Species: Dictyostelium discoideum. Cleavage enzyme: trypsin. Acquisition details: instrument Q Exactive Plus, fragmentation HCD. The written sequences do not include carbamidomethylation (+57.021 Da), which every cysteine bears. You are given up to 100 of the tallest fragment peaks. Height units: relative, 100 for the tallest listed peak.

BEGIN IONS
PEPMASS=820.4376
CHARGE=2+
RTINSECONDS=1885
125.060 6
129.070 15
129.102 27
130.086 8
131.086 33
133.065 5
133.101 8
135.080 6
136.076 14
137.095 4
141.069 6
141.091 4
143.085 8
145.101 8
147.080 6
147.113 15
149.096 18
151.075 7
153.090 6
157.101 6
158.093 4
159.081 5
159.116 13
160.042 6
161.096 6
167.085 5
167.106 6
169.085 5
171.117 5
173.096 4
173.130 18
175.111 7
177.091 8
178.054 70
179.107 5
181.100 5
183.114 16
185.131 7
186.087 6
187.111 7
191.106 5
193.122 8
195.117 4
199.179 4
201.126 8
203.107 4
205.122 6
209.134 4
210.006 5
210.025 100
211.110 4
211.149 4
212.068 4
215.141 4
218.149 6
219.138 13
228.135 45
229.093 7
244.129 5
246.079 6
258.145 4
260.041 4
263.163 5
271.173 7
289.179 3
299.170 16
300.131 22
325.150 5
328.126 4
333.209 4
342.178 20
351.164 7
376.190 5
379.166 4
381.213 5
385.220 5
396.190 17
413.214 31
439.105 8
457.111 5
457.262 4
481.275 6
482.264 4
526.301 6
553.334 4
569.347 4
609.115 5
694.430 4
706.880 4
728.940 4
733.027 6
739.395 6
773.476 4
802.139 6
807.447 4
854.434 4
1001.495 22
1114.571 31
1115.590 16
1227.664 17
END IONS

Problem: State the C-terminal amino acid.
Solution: K = lysine.

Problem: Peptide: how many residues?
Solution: Residues: 14.

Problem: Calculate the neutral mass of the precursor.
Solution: 1638.861 Da, which is the difference m/z − 1.00728 multiplied by 2.

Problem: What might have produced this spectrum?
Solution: LNNAILFDKETYAK
Confidence: near certain

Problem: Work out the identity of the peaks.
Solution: 147.113 (y1) | 218.149 (y2) | 381.213 (y3) | 482.264 (y4) | 739.395 (y6) | 854.434 (y7) | 1001.495 (y8) | 1114.571 (y9) | 1227.664 (y10) | 706.880 (y12++) | 228.135 (b2) | 342.178 (b3) | 413.214 (b4) | 526.301 (b5) | 129.102 (y1-H2O) | 130.086 (y1-NH3) | 201.126 (y2-NH3) | 211.110 (b2-NH3) | 325.150 (b3-NH3) | 396.190 (b4-NH3) | 385.220 (a4) | 299.170 (internal-NAI) | 300.131 (internal-NNA) | 376.190 (internal-LFD) | 136.076 (Imm-Y)

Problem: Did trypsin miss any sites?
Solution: Missed sites: 1, after K9.

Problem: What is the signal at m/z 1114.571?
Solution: That peak, m/z 1114.571, is y9: the last 9 residues (LFDKETYAK), charge 1+.